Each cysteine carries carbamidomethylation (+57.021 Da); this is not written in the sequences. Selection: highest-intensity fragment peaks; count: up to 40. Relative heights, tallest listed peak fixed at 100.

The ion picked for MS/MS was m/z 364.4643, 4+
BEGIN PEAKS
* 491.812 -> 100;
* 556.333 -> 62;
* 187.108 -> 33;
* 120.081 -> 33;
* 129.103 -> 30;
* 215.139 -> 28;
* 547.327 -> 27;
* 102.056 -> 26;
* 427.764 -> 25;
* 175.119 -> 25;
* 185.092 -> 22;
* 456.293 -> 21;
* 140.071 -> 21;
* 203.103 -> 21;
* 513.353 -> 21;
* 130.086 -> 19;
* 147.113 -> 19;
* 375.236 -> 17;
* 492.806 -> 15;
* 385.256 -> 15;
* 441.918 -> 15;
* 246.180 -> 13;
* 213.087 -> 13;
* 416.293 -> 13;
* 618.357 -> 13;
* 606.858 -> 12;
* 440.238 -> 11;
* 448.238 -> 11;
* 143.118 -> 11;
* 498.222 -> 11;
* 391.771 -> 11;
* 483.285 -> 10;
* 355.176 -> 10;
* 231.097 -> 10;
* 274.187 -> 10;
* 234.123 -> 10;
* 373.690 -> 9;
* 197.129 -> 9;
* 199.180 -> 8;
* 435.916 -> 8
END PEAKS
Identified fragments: y1 = 147.113; y4 = 513.353; y6²⁺ = 391.771; y7²⁺ = 456.293; y8²⁺ = 491.812; y9²⁺ = 556.333; y10²⁺ = 606.858; y1-H2O = 129.103; y1-NH3 = 130.086; y9-H2O²⁺ = 547.327; a2 = 215.139; internal-ET-CO = 203.103; internal-ET-H2O = 213.087; internal-ET = 231.097; imm E = 102.056
ID: LETEAERLPLRK
Probability: 0.99
PTMs: none
Precursor mass error: +1.9 ppm
Explained intensity: 53%
Bond coverage: 7 of 11
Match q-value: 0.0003
Measured neutral mass: 1453.828 Da
Residues whose order the peaks leave open: L1-E2, R7-L8, P9-R11

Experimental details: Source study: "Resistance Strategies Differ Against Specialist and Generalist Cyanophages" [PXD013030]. Conditions of this sample: organism: Synechococcus; treatment: cyanophage infection. The proteins underwent trypsin digestion. The spectra come from Q Exactive, and fragmentation was by HCD.